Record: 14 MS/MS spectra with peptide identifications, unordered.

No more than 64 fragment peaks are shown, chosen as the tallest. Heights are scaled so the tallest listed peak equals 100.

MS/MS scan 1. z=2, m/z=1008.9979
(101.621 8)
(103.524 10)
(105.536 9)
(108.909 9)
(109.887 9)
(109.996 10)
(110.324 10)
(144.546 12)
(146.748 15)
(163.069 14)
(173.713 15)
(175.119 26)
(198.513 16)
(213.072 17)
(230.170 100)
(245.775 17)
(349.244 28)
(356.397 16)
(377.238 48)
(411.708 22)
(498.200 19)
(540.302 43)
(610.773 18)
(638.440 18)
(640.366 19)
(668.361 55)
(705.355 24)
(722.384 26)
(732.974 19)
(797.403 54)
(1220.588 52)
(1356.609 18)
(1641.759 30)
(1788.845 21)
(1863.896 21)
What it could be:
* (+229.16)-FYQEPNGETPSSLYR - 0.90
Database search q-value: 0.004 | Protein: THO complex subunit 2 (THOC2, A0A8C0SXD5)
Annotation:
175.119,y1
230.170,whole tag
349.244,a1
377.238,b1
540.302,b2
640.366,a3
668.361,b3
705.355,y6-NH3
722.384,y6
797.403,b4
1220.588,y11

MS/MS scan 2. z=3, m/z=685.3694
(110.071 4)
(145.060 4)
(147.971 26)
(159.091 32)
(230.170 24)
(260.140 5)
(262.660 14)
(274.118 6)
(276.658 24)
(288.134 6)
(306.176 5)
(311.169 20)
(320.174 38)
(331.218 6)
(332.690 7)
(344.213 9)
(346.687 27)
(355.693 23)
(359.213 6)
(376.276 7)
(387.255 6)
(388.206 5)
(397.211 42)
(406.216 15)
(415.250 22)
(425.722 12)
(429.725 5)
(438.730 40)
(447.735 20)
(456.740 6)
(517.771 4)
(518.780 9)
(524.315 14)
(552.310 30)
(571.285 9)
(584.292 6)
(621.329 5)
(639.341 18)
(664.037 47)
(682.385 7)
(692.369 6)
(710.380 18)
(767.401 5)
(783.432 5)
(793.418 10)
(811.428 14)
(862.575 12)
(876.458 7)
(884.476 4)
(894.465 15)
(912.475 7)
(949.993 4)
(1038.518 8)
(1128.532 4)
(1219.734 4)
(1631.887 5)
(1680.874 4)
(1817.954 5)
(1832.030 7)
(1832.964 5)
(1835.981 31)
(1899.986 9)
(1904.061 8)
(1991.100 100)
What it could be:
* (+229.16)-EM(+15.99)EAELEDEK(+229.16)K(+229.16) - 0.90
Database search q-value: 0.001 | Protein: Myosin-9 (MYH9, Q258K2)
Annotation:
230.170,whole tag
331.218,a1
359.213,b1
376.276,y1
664.037,precursor-CH4SO³⁺
862.575,y3
1128.532,b8-CH4SO
1219.734,y6
1631.887,y10-CH4SO

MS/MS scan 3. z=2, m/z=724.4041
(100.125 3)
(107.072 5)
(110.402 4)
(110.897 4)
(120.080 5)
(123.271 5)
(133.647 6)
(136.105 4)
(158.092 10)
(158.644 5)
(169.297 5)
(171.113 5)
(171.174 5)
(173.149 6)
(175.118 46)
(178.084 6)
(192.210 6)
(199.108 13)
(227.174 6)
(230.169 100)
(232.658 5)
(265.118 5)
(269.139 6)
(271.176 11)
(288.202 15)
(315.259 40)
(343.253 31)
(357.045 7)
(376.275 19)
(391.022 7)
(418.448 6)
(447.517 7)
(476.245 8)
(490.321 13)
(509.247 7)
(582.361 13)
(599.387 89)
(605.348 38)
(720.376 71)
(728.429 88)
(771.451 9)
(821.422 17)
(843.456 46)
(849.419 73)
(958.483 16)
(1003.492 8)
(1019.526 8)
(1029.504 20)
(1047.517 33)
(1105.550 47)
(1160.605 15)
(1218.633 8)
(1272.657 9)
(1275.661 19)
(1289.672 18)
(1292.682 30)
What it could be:
* (+229.16)-IFDDEPTIIR - 0.99
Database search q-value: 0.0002
Annotation:
120.080,imm(F)
158.092,y1-NH3
171.113,internal-PT-CO
175.118,y1
199.108,internal-PT
227.174,internal-II
230.169,whole tag
271.176,y2-NH3
288.202,y2
315.259,a1
343.253,b1
490.321,b2
582.361,y5-NH3
599.387,y5
605.348,b3
720.376,b4
728.429,y6
821.422,a5
843.456,y7
849.419,b5
958.483,y8
1019.526,a7
1029.504,b7-H2O
1047.517,b7
1105.550,y9
1160.605,b8

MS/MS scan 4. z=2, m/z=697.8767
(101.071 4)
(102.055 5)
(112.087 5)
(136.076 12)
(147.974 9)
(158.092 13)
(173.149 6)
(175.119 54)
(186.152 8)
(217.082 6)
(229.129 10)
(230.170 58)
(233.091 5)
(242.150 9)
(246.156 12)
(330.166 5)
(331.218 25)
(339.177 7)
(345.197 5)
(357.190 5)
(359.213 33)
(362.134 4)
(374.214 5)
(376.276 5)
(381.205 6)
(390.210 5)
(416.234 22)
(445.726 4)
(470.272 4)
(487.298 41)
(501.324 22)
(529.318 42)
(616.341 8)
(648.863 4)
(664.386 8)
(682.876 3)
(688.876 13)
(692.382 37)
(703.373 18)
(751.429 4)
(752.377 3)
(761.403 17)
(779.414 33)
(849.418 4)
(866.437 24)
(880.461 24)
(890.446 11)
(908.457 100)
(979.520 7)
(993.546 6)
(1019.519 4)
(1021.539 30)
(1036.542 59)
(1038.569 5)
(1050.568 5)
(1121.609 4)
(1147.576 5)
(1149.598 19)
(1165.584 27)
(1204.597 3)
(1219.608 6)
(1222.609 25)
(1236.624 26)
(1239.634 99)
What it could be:
* (+229.16)-EGLYSELQAR - 0.99
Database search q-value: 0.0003 | Protein: Plectin (PLEC, A0A8I3N0L9)
Annotation:
101.071,imm(Q)
102.055,imm(E)
112.087,imm(R-NH3)
136.076,imm(Y)
158.092,y1-NH3
175.119,y1
217.082,internal-SE
229.129,y2-NH3
230.170,whole tag
242.150,internal-LQ
246.156,y2
330.166,internal-SEL
331.218,a1
357.190,y3-NH3
359.213,b1
374.214,y3
416.234,b2
470.272,y4-NH3
487.298,y4
501.324,a3
529.318,b3
616.341,y5
664.386,a4
688.876,precursor-H2O²⁺
692.382,b4
703.373,y6
761.403,b5-H2O
779.414,b5
849.418,y7-NH3
866.437,y7
880.461,a6
890.446,b6-H2O
908.457,b6
979.520,y8
993.546,a7
1019.519,y9-NH3
1021.539,b7
1036.542,y9
1121.609,a8
1149.598,b8

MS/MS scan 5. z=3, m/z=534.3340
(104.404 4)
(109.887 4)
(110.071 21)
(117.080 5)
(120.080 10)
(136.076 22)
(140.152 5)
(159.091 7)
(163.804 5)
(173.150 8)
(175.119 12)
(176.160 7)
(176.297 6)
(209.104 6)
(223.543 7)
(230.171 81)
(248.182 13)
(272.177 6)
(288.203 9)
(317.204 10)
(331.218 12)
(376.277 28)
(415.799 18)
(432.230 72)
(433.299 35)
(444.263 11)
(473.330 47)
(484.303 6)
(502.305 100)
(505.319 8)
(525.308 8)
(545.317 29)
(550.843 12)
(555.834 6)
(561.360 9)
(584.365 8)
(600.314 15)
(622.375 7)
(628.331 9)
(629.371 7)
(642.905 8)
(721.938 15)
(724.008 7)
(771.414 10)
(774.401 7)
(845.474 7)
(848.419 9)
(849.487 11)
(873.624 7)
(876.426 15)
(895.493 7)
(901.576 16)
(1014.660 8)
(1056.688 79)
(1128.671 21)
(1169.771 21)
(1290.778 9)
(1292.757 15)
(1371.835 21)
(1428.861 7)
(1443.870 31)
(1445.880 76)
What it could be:
* (+229.16)-SDIPEK(+229.16)PK(+229.16) - 0.99
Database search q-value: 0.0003 | Protein: Nucleolar transcription factor 1 (UBTF, A0A8C0SS36)
Annotation:
230.171,whole tag
317.204,b1
376.277,y1
415.799,y3²⁺
432.230,b2
473.330,y2
545.317,b3
555.834,b6-H2O²⁺
584.365,internal-PEK(+229.16)
642.905,y7²⁺
771.414,b5
1056.688,y5
1128.671,b6
1169.771,y6

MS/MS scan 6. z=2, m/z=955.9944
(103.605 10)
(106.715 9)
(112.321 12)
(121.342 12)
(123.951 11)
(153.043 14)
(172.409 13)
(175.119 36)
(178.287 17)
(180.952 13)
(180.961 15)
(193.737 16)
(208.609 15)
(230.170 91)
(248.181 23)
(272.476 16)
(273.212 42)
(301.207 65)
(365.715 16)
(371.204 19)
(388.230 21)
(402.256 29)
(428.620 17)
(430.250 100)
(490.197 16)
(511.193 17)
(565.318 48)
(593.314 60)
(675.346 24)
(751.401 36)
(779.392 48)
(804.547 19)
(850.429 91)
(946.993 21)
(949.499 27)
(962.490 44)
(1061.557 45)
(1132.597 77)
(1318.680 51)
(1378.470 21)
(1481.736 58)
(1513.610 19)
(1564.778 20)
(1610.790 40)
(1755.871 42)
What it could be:
* (+229.16)-AEYWAVSSLTGENVR - 0.99
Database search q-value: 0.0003 | Protein: Ras-related protein Rab-34 (RAB34, A0A8P0SPX6)
Annotation:
175.119,y1
230.170,whole tag
273.212,a1
301.207,b1
371.204,y3-NH3
388.230,y3
402.256,a2
430.250,b2
565.318,a3
593.314,b3
675.346,y6
751.401,a4
779.392,b4
850.429,b5
946.993,precursor-H2O²⁺
949.499,b6
962.490,y9
1061.557,y10
1132.597,y11
1318.680,y12
1481.736,y13
1610.790,y14

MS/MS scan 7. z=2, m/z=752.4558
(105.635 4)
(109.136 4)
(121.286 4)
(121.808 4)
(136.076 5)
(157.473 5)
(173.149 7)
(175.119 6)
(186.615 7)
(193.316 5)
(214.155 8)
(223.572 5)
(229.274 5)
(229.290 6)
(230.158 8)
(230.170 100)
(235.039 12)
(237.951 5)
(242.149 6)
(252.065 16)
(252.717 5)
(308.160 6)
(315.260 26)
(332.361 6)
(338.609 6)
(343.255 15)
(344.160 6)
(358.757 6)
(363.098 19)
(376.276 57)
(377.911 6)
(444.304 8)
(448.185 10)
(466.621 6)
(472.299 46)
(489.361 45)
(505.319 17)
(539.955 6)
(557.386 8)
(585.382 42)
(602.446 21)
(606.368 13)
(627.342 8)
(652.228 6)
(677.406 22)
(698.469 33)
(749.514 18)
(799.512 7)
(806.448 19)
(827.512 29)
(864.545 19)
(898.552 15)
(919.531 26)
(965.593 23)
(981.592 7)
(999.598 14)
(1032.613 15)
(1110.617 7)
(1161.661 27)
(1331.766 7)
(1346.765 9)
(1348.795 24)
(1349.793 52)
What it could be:
* (+229.16)-IELLEATEK(+229.16) - 0.99
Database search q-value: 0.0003
Annotation:
230.170,whole tag
315.260,a1
343.255,b1
376.276,y1
444.304,a2
472.299,b2
505.319,y2
557.386,a3
585.382,b3
606.368,y3
677.406,y4
698.469,b4
799.512,a5
806.448,y5
827.512,b5
898.552,b6
919.531,y6
981.592,b7-H2O
999.598,b7
1032.613,y7
1110.617,b8-H2O
1161.661,y8

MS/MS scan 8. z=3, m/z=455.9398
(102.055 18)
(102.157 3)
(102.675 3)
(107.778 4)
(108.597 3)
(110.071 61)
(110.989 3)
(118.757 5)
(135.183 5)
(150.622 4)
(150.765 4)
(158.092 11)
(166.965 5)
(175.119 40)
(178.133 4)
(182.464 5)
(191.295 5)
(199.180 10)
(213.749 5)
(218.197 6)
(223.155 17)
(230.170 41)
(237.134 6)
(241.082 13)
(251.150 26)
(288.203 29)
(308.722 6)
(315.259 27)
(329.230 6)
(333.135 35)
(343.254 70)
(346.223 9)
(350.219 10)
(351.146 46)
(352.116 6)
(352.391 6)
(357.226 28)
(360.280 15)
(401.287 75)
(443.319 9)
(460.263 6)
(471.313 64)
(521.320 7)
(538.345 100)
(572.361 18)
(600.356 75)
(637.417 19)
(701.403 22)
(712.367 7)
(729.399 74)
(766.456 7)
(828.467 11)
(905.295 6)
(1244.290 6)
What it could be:
* (+229.16)-LQEEVHLLR - 0.99
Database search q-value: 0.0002
Annotation:
102.055,imm(E)
110.071,imm(H)
158.092,y1-NH3
175.119,y1
223.155,internal-HL-CO
230.170,whole tag
237.134,internal-VH
251.150,internal-HL
288.203,y2
315.259,a1
343.254,b1
350.219,internal-VHL
401.287,y3
443.319,a2
471.313,b2
521.320,y4-NH3
538.345,y4
572.361,a3
600.356,b3
637.417,y5
701.403,a4
712.367,b4-NH3
729.399,b4
766.456,y6
828.467,b5

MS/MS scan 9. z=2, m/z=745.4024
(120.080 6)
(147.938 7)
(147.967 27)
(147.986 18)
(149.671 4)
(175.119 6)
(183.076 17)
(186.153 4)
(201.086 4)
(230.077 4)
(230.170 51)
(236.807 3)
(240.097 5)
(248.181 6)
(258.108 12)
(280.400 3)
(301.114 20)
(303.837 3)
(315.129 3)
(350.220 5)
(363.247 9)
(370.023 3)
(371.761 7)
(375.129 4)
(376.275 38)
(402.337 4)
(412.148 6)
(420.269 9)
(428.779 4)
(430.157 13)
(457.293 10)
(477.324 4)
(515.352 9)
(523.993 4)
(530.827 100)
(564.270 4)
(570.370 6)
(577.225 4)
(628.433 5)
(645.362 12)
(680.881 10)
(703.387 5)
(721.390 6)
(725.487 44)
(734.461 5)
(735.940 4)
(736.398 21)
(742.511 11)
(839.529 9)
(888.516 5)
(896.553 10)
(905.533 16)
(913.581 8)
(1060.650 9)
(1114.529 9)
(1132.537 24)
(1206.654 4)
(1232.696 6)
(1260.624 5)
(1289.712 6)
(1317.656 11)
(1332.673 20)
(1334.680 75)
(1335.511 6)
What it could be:
* (+42.01)-SAGGDFGNPLRK(+229.16) - 0.99
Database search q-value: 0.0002
Annotation:
120.080,imm(F)
183.076,b2-H2O
201.086,b2
230.077,internal-GGD
230.170,whole tag
240.097,b3-H2O
258.108,b3
301.114,internal-AGGD
315.129,b4
376.275,y1
412.148,b5-H2O
430.157,b5
457.293,y6²⁺
515.352,y2-NH3
530.827,y7²⁺
577.225,b6
628.433,y3-NH3
645.362,y10²⁺
680.881,y11²⁺
725.487,y4-NH3
736.398,precursor-H2O²⁺
742.511,y4
839.529,y5-NH3
896.553,y6-NH3
913.581,y6
1060.650,y7
1114.529,b11
1232.696,y9
1289.712,y10

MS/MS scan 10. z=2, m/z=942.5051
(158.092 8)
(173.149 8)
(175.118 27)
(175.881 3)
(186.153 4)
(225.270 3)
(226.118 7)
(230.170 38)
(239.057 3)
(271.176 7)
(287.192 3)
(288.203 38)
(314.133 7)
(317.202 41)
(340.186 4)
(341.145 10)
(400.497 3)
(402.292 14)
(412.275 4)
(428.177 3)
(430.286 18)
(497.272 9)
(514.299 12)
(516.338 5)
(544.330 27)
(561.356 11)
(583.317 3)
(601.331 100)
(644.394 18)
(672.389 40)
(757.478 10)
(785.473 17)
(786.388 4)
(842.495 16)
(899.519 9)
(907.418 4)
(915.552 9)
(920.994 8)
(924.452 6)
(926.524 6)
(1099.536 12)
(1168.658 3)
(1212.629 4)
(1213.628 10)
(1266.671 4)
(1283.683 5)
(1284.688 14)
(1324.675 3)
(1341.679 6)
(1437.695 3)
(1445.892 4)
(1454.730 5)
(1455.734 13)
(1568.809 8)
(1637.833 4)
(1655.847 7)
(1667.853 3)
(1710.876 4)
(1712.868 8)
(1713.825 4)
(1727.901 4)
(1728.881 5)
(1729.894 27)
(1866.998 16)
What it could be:
* (+229.16)-SLNQLGTPQDSPELR - 0.99
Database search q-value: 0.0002
Annotation:
158.092,y1-NH3
175.118,y1
226.118,internal-PQ
230.170,whole tag
271.176,y2-NH3
288.203,y2
314.133,internal-SPE
317.202,b1
340.186,internal-PEL
341.145,internal-PQD
402.292,a2
412.275,b2-H2O
428.177,internal-PQDS
430.286,b2
497.272,y4-NH3
514.299,y4
516.338,a3
544.330,b3
583.317,y5-H2O
601.331,y5
644.394,a4
672.389,b4
757.478,a5
785.473,b5
842.495,b6
924.452,y8-NH3
926.524,b7-NH3
1099.536,y10
1168.658,b9
1212.629,y11
1283.683,b10
1437.695,y13-NH3
1454.730,y13

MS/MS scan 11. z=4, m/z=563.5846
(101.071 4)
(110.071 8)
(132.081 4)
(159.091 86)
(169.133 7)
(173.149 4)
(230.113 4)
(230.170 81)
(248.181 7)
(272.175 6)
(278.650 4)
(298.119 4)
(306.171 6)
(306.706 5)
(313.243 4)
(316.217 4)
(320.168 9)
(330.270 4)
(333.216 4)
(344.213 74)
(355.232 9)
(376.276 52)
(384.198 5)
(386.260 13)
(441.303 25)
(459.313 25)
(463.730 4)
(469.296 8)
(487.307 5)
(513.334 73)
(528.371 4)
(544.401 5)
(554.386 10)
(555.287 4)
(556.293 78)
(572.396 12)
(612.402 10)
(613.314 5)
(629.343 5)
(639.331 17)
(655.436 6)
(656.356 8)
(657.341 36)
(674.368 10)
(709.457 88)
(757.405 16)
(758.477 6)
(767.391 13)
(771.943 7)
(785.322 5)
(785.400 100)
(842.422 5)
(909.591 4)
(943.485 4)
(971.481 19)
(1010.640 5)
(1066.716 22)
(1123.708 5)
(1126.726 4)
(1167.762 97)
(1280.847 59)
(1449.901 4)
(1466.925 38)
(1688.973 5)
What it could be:
* (+229.16)-NPDTQWITK(+229.16)PVHK(+229.16) - 0.99
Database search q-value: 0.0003 | Protein: Large ribosomal subunit protein eL15 (RPL15, E2QXF3)
Annotation:
101.071,imm(Q)
110.071,imm(H)
159.091,imm(W)
230.113,internal-TQ
230.170,whole tag
306.706,y3²⁺
316.217,a1
344.213,b1
355.232,y4²⁺
376.276,y1
441.303,internal-TK(+229.16)-H2O
459.313,internal-TK(+229.16)
513.334,y2
554.386,internal-K(+229.16)PV
556.293,b3
572.396,internal-ITK(+229.16)
612.402,y3
629.343,a4
639.331,b4-H2O
655.436,internal-TK(+229.16)PV
657.341,b4
709.457,y4
757.405,a5
758.477,internal-WITK(+229.16)
767.391,b5-H2O
771.943,b9²⁺
785.400,b5
943.485,a6
971.481,b6
1066.716,y5
1167.762,y6
1280.847,y7
1449.901,y8-NH3
1466.925,y8

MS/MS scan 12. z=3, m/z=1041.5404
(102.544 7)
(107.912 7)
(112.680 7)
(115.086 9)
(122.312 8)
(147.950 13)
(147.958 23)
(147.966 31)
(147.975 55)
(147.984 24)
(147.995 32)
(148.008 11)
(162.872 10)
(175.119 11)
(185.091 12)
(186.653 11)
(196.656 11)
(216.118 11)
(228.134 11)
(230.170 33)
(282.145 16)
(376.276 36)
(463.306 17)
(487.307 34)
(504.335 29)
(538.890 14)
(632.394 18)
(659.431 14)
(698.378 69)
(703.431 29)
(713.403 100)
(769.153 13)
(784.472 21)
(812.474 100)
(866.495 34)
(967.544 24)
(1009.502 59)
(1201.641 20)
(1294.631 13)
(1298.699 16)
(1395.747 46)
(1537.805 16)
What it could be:
* (+229.16)-LGSPEVPSSSSTGSPQPPSFTYAQQK(+229.16) - 0.90
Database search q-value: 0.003 | Protein: Zyxin (ZYX, A0A8C0Q2X9)
Annotation:
185.091,internal-SP
230.170,whole tag
282.145,internal-PPS
376.276,y1
487.307,b3
504.335,y2
632.394,y3
698.378,y10²⁺
703.431,y4
713.403,b5
784.472,a6
812.474,b6
866.495,y5
967.544,y6
1201.641,y8
1298.699,y9
1395.747,y10

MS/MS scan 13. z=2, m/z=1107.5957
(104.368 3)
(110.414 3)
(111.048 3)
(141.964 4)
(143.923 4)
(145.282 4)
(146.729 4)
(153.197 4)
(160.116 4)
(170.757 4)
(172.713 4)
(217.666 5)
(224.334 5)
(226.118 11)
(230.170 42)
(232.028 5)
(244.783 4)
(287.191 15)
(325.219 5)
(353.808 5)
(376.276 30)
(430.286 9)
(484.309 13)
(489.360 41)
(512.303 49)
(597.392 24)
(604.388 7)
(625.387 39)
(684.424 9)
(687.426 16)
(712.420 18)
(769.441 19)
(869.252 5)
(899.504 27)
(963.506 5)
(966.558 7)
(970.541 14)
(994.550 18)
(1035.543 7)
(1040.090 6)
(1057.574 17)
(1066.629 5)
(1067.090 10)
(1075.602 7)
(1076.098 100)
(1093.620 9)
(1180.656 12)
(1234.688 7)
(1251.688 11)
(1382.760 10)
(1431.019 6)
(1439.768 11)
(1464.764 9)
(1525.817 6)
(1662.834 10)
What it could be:
* (+229.16)-GPQISGPQVSAPDM(+15.99)DLK(+229.16) - 0.99
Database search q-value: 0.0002 | Protein: AHNAK nucleoprotein (AHNAK, A0A8C0MJ24)
Annotation:
226.118,internal-PQ
230.170,whole tag
287.191,b1
376.276,y1
484.309,a3
489.360,y2
512.303,b3
597.392,a4
604.388,y3
625.387,b4
684.424,a5
687.426,y4-CH4SO
712.420,b5
769.441,b6
899.504,y6-CH4SO
963.506,y6
966.558,a8
970.541,y7-CH4SO
994.550,b8
1057.574,y8-CH4SO
1075.602,b9-H2O
1093.620,b9
1180.656,b10
1251.688,b11

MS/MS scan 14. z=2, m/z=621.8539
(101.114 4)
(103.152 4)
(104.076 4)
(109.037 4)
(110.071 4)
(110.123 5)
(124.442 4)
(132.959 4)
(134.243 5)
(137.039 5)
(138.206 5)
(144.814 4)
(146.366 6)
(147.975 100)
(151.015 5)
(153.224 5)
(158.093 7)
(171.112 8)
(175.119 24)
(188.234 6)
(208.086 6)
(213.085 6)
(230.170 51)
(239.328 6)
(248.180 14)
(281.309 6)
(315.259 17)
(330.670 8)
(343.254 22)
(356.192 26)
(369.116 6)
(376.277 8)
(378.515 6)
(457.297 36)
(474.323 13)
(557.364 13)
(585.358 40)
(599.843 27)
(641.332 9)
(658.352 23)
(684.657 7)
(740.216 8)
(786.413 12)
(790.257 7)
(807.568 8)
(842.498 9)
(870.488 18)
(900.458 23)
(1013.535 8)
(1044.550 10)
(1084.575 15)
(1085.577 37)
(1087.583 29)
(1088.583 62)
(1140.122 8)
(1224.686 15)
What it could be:
* (+229.16)-LNQPSTPTR - 0.99
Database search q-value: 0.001
Annotation:
158.093,y1-NH3
175.119,y1
230.170,whole tag
315.259,a1
343.254,b1
356.192,y3-NH3
457.297,b2
557.364,a3
585.358,b3
641.332,y6-NH3
658.352,y6
786.413,y7
842.498,a6
870.488,b6
900.458,y8

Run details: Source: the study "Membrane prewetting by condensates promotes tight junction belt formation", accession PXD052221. Sample from Canis lupus familiaris. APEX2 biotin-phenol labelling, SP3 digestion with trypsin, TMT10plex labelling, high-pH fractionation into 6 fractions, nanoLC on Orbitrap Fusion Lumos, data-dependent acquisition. enzyme=trypsin. Data acquired on Orbitrap Fusion Lumos.